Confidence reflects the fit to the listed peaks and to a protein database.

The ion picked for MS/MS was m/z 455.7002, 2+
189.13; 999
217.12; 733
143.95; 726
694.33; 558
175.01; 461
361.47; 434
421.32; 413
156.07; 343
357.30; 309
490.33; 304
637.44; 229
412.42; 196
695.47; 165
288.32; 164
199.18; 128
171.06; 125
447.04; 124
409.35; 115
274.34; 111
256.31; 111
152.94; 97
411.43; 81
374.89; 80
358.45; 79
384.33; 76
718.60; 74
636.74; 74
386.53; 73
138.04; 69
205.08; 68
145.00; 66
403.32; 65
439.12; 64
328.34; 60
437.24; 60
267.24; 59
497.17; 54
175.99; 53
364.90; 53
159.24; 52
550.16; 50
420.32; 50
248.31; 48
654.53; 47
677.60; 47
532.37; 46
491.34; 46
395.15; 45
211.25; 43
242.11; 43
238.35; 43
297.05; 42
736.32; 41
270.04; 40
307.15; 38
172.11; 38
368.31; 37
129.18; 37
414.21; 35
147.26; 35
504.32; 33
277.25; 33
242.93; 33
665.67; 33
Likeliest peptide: DTGM(+15.99)ESVR
How sure: 98%
Runners-up: -
PTMs: oxidation on M4
Monoisotopic mass: 909.3862 Da
Error: -0.4 ppm
Intensity explained: 55%
Bond coverage: 4 of 7
Protein: Sperm microtubule inner protein 6 (SPMIP6, Q2MH31)
Precursor neutral mass: 909.386 Da
Order not fixed by the main ion series: D1-T2, G3-M4, S6-V7
Fragment matches:
189.13; 999 (a_2)
217.12; 733 (b_2)
143.95; 726 (?)
694.33; 558 (y_6)
175.01; 461 (y_1)
361.47; 434 (y_3)
421.32; 413 (b_4)
156.07; 343 (?)
357.30; 309 (?)
490.33; 304 (y_4)
637.44; 229 (y_5 or b_6)
412.42; 196 (?)
695.47; 165 (y_6 isotope)
288.32; 164 (?)
199.18; 128 (b_2-H2O)
171.06; 125 (?)
447.04; 124 (precursor-H2O^2)
409.35; 115 (?)
274.34; 111 (y_2 or b_3)
256.31; 111 (b_3-H2O or y_2-H2O)
152.94; 97 (?)
411.43; 81 (?)
374.89; 80 (?)
358.45; 79 (?)
384.33; 76 (?)
718.60; 74 (?)
636.74; 74 (?)
386.53; 73 (?)
138.04; 69 (?)
205.08; 68 (?)
145.00; 66 (?)
403.32; 65 (b_4-H2O)
439.12; 64 (?)
328.34; 60 (?)
437.24; 60 (?)
267.24; 59 (?)
497.17; 54 (?)
175.99; 53 (?)
364.90; 53 (?)
159.24; 52 (?)
550.16; 50 (?)
420.32; 50 (?)
248.31; 48 (?)
654.53; 47 (?)
677.60; 47 (?)
532.37; 46 (b_5-H2O)
491.34; 46 (y_4 isotope)
395.15; 45 (?)
211.25; 43 (?)
242.11; 43 (?)
238.35; 43 (?)
297.05; 42 (?)
736.32; 41 (b_7)
270.04; 40 (?)
307.15; 38 (?)
172.11; 38 (?)
368.31; 37 (?)
129.18; 37 (?)
414.21; 35 (?)
147.26; 35 (?)
504.32; 33 (?)
277.25; 33 (?)
242.93; 33 (?)
665.67; 33 (?)

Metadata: Sample source (organism): Mus musculus. Protein cleavage by trypsin. The mass spectrometer used was LTQ Orbitrap Elite, with CID as the fragmentation method. Fragment tolerance: 0.5 m/z.